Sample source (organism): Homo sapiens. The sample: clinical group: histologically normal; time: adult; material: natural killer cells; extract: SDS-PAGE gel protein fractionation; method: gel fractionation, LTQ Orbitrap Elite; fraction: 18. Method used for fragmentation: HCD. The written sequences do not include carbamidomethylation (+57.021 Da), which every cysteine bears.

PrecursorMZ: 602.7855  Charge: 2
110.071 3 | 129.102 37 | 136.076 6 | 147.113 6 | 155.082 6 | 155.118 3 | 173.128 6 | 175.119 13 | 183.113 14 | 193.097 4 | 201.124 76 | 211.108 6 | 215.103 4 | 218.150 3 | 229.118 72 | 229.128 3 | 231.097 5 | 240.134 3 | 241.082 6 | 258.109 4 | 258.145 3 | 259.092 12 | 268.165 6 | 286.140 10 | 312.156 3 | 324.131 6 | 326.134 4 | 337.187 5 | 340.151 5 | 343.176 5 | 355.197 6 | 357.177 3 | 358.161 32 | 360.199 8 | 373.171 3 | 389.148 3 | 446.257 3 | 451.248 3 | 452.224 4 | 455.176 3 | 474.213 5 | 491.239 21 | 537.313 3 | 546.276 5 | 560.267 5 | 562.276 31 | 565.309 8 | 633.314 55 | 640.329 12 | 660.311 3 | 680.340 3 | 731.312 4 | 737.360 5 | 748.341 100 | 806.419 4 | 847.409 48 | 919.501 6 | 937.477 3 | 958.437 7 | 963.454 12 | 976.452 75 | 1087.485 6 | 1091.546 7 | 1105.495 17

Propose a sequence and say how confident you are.
VEEVDAAMNAR
Reliability: 99%

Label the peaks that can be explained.
748.341 -> y7; 201.124 -> a2; 976.452 -> y9; 229.118 -> b2; 633.314 -> y6; 847.409 -> y8; 358.161 -> b3; 562.276 -> y5; 491.239 -> y4; 1105.495 -> y10; 175.119 -> y1; 259.092 -> EE internal; 286.140 -> VDA internal; 360.199 -> y3; 958.437 -> y9-H2O; 211.108 -> b2-H2O; 1087.485 -> y10-H2O; 241.082 -> EE-H2O internal; 231.097 -> EE-CO internal; 343.176 -> y3-NH3; 340.151 -> b3-H2O; 474.213 -> y4-NH3; 258.109 -> DAA internal; 731.312 -> y7-NH3; 215.103 -> VD internal; 357.177 -> VDAA internal; 229.128 -> y2-NH3; 389.148 -> DAAM internal

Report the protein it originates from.
Heterogeneous nuclear ribonucleoprotein A1 (HNRNPA1, P09651), residues 65 to 75; the same sequence is also encoded elsewhere (other genes: 1).